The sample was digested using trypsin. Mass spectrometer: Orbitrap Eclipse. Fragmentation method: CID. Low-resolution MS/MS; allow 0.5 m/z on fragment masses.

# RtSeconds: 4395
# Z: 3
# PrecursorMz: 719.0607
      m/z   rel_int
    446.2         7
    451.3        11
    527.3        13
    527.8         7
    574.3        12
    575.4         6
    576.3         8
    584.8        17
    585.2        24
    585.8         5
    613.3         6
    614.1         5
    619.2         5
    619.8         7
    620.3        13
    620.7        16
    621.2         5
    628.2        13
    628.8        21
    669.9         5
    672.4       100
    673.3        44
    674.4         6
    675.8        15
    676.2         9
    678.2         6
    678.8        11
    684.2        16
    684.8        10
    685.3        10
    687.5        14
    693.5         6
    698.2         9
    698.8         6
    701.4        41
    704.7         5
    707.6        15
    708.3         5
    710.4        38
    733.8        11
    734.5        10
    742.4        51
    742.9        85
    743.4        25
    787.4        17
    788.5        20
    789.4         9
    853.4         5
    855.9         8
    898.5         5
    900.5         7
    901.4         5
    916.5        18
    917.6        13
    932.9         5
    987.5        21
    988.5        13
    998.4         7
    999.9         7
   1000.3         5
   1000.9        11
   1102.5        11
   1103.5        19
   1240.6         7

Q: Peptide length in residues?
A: 17 residues long.

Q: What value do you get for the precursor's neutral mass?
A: 2154.160 Da = 3 × (m/z − 1.00728).

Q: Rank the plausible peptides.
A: [+304.2071]-LGVLTQHDSLDPEATVR
Est. probability: 99%
Runners-up: nothing close

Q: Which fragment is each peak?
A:
ion	m/z
y6	672.4
b11++	742.9
y6 iso1	673.3
b8++	585.2
b9++	628.8
y9	987.5
b5	788.5
b6	916.5
y7	787.4
y12++	684.2
y11++	620.7
b4	687.5
b6 iso1	917.6
b7++	527.3
y9 iso1	988.5
b3	574.3
y10	1102.5
b5 iso1	789.4
b13++	855.9
y4	446.2
y8	900.5
y8 iso1	901.4
b6-H2O	898.5

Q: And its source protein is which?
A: ATPase component of ABC transporter with duplicated ATPase domains (KY5_3347c, A0A291QA66), residues 70 to 86.

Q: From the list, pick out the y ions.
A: y4, y6, y7, y8, y9, y10, y11 and y12.

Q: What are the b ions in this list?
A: b3, b4, b5, b6, b7, b8, b9, b11 and b13.